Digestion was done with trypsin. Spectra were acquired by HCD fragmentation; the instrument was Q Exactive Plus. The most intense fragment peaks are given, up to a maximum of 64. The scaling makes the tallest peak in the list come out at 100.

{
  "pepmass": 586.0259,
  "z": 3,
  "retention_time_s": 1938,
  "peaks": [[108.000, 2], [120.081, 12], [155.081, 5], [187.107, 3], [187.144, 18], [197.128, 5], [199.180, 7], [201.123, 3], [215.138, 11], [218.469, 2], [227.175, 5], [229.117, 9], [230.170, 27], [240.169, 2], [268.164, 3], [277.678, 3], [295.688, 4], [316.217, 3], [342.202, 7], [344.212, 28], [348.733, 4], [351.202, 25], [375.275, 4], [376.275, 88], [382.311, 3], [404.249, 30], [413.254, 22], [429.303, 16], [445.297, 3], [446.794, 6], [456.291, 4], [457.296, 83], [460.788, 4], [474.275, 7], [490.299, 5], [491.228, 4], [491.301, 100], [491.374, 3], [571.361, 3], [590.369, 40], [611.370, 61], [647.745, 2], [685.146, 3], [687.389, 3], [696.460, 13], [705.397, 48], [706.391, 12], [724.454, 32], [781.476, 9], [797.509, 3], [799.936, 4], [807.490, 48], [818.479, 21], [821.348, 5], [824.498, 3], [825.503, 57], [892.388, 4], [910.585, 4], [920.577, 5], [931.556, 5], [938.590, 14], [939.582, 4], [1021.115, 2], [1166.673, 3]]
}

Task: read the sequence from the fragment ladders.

The precursor ion at m/z 586.0259 carries charge 3+, so its neutral mass is 1755.056 Da.

y-ion series, C-terminus onward, starting at 19.018 (water plus a proton):
y1 376.275: +357.257 = K(+229.16)
y2 491.301: +115.026 = tentatively D
y3 590.369: +99.068 = V
y4 705.397: +115.028 = D
y5 818.479: +113.082 = L/I
y6 931.556: +113.077 = L/I
MH+ exceeds the last y ion by 824.51, corresponding to unidentified residues

From a start of one proton (1.007), the b ions read from the N-terminal end:
b1 344.212: +343.205 = N with the terminal +229.16
b2 457.296: +113.084 = L/I
b4 611.370: +154.074 = a gap consistent with G + P
b5 724.454: +113.084 = L/I
b6 825.503: +101.049 = T
b7 938.590: +113.087 = L/I

Result: [TMT6plex]-NL(154.074 Da)LTLLDV(115.026 Da)K[TMT6plex], incomplete where a mass is shown. L stands for leucine or isoleucine, which have the same mass.

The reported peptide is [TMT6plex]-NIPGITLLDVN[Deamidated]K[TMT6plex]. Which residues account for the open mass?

154.074: PG, 154.074 by calculation
115.026: N[Deamidated], 115.027 by calculation
The whole peptide comes to 1755.055 Da, against 1755.056 measured.

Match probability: 99%
Ion assignments: 155.081: int(PG), 187.144: int(IT-CO), 197.128: int(IT-H2O), 199.180: int(LL-CO), 201.123: int(LD-CO), 215.138: int(IT), 227.175: int(LL), 229.117: int(LD), 230.170: whole tag, 268.164: int(IPG), 295.688: y(3)++, 316.217: a(1), 342.202: int(LLD), 344.212: b(1), 376.275: y(1), 429.303: a(2), 457.296: b(2), 474.275: y(2)-NH3, 491.301: y(2), 590.369: y(3), 611.370: b(4), 687.389: y(4)-H2O, 696.460: a(5), 705.397: y(4), 724.454: b(5), 797.509: a(6), 807.490: b(6)-H2O, 818.479: y(5), 825.503: b(6), 910.585: a(7), 920.577: b(7)-H2O, 931.556: y(6), 938.590: b(7)